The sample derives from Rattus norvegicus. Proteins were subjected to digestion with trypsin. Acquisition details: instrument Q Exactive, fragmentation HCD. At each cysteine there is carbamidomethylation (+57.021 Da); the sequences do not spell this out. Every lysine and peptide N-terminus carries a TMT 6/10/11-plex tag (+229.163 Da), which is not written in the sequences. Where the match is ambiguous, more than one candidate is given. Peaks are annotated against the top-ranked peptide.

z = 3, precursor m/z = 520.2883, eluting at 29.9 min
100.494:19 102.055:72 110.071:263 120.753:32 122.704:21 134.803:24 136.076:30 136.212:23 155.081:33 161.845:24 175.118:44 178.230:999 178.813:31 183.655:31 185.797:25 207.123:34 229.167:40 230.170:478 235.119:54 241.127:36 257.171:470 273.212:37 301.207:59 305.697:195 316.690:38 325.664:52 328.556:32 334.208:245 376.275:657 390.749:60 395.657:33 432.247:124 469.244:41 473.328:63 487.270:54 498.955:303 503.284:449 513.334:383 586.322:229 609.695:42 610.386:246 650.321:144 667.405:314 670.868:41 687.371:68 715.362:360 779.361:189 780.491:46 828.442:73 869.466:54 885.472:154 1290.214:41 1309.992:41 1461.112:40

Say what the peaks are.
y1 376.275; y2 513.334; y2++ 257.171; y3 610.386; y3++ 305.697; y4 667.405; y4++ 334.208; y5 780.491; y5++ 390.749; b1 301.207; b2 432.247; b3 503.284; b4 650.321; b5 779.361; b4-CH4SO 586.322; b5-CH4SO 715.362; b6-CH4SO 828.442; b7-CH4SO 885.472; a1 273.212; precursor-CH4SO+++ 498.955; internal GP 155.081; internal PH-CO 207.123; internal PH 235.119; immonium E 102.055; immonium H 110.071; tag ion 230.170

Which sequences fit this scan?
  AMAM[Oxidation]ELGPHK	99%